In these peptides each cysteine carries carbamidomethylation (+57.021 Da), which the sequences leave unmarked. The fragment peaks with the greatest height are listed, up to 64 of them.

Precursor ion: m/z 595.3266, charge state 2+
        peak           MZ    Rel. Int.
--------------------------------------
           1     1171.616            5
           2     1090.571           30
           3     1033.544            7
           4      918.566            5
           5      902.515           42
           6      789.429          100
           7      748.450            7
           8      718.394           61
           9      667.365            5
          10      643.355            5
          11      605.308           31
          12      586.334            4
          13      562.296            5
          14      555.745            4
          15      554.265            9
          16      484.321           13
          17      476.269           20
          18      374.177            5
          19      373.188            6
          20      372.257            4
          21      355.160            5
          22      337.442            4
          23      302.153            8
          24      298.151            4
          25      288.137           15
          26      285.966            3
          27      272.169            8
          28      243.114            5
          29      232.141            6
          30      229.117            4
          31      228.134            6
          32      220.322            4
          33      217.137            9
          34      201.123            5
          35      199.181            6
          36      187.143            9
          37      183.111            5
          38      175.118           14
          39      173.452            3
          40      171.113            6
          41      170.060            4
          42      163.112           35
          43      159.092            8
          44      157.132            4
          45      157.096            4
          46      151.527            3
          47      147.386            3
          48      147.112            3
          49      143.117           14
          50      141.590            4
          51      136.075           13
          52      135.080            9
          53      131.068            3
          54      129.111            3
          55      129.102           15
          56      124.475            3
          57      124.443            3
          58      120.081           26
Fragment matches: {"175.118": "y1 +R", "232.141": "y2 +G", "476.269": "y4 +ML", "605.308": "y5 +E", "718.394": "y6 +L", "789.429": "y7 +A", "902.515": "y8 +L", "1033.544": "y9 +M", "1090.571": "y10 +G", "157.096": "b2 +VG", "288.137": "b3 +M", "129.102": "a2", "143.117": "int. LG-CO", "171.113": "int. LG", "302.153": "int. GML", "373.188": "int. GMLA", "374.177": "int. LEM"}
Hits: {"VGMLALEMLGR": "firm, 99%"}
Modified residues: none
Theoretical neutral mass: 1188.6359 Da
Matched intensity: 59%
Bonds covered: 9 of 10
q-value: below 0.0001
Organism: Homo sapiens
Observed mass: 1188.639 Da
Order not shown by the fragments: M8-L9

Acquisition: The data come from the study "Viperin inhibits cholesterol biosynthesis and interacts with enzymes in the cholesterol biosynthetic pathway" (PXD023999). The sample originates from Homo sapiens. The peptides result from digestion with trypsin. Peptides were fragmented with HCD and the spectra were recorded on Orbitrap Fusion.